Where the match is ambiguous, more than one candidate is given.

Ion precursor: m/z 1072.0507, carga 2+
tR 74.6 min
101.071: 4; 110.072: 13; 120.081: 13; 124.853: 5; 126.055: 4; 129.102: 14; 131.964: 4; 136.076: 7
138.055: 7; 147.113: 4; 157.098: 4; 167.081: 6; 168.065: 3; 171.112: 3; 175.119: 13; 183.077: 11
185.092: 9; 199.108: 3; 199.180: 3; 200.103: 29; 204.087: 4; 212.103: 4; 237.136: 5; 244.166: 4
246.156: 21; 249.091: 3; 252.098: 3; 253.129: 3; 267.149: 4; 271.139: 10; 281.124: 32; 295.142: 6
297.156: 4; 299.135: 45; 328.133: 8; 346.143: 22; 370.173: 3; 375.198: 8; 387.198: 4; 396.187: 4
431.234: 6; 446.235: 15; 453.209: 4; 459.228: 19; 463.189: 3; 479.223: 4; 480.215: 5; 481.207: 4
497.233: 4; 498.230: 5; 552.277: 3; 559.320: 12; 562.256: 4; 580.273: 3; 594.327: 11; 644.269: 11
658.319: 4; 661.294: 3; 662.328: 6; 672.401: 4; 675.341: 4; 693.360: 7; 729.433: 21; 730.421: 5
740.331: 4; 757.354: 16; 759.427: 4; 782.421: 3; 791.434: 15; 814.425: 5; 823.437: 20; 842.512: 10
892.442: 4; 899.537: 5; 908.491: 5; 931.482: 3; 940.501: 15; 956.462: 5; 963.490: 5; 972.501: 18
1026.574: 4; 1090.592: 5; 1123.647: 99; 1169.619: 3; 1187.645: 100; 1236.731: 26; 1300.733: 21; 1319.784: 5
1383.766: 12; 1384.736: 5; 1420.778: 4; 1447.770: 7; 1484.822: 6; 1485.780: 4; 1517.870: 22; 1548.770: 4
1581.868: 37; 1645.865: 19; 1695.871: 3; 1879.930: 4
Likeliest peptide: AQPSNPTM[Oxidation]LPTM[Oxidation]IGLLAEAR
Match confidence: 0.99
Alternatives: none in contention
Molecular formula: C91H155N25O30S2
Bond coverage: 14 of 19
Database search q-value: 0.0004
Neutral mass: 2142.087 Da
Stretches of unproven order: A1-Q2, S4-N5, P6-T7, T11-M12, I13-G14
Ion assignments:
- imm(Q), 101.071
- y1, 175.119
- b2-NH3, 183.077
- b2, 200.103
- y2, 246.156
- int. PSN-H2O, 281.124
- b3, 297.156
- int. PSN, 299.135
- int. PTM[Oxidation]-H2O, 328.133
- int. PTM[Oxidation], 346.143
- y3, 375.198
- int. PSNP, 396.187
- int. M[Oxidation]IGL, 431.234
- y4, 446.235
- int. PTM[Oxidation]L, 459.228
- b5-NH3, 481.207
- int. PSNPT, 497.233
- b5, 498.230
- y5, 559.320
- y11++, 594.327
- int. PSNPTM[Oxidation], 644.269
- y6, 672.401
- y15-CH4SO++, 791.434
- y15-H2O++, 814.425
- y15++, 823.437
- y8, 842.512
- y18-CH4SO++, 940.501
- y18-H2O++, 963.490
- y18++, 972.501
- y10, 1090.592
- y11-CH4SO, 1123.647
- y11, 1187.645
- y12-CH4SO, 1236.731
- y12, 1300.733
- y13-CH4SO, 1383.766
- y13, 1447.770
- y14-CH4SO, 1484.822
- y15-CH4SO, 1581.868
- y15, 1645.865
- b18-H2O, 1879.930

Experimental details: organism=Sus scrofa domesticus. EVs isolated from serum-free conditioned medium of primary endometrial cells; proteins separated by 12.5% SDS-PAGE, in-gel trypsin digestion; nano-RP C18 LC (100 min gradient) on Q Exactive Plus, DDA; emPAI quantification. Proteins were subjected to digestion with trypsin.